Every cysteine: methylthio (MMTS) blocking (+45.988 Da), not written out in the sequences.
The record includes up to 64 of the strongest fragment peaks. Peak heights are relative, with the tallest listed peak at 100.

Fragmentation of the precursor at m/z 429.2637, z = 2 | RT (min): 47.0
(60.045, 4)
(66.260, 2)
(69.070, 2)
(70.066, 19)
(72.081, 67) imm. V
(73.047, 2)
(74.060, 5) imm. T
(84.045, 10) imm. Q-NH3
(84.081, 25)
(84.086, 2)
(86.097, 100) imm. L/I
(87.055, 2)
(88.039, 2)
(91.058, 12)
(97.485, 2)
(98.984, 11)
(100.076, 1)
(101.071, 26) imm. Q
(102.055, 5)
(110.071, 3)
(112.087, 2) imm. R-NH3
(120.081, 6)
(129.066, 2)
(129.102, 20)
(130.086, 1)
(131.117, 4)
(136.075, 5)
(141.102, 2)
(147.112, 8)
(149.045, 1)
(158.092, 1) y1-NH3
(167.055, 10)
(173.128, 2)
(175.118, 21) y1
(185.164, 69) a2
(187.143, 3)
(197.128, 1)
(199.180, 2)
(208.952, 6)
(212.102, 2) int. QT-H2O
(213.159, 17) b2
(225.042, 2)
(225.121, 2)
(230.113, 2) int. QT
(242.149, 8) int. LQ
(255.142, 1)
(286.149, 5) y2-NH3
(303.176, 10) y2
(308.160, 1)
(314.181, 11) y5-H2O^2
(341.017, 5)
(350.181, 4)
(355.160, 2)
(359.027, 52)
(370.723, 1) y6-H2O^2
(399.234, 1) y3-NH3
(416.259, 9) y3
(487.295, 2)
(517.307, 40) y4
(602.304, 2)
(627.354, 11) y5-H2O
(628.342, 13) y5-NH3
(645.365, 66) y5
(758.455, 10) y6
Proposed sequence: VLQTLQR (high)
Modified residues: none
Molecular formula: C37H68N12O11
Monoisotopic mass: 856.5131 Da
Mass error: -0.2 ppm
Cleavages seen: 6 of 6
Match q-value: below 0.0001
Organism: Saccharomyces cerevisiae
Precursor neutral mass: 856.513 Da
Order not fixed by the main ion series: none

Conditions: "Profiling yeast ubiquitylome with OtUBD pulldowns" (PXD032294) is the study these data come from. The sample material stems from Saccharomyces cerevisiae. Sample conditions: material: whole cell lysate, affinity pulldown eluate; medium: YPD; time: mid-exponential phase. Cleavage enzyme: trypsin. Recorded on Q Exactive.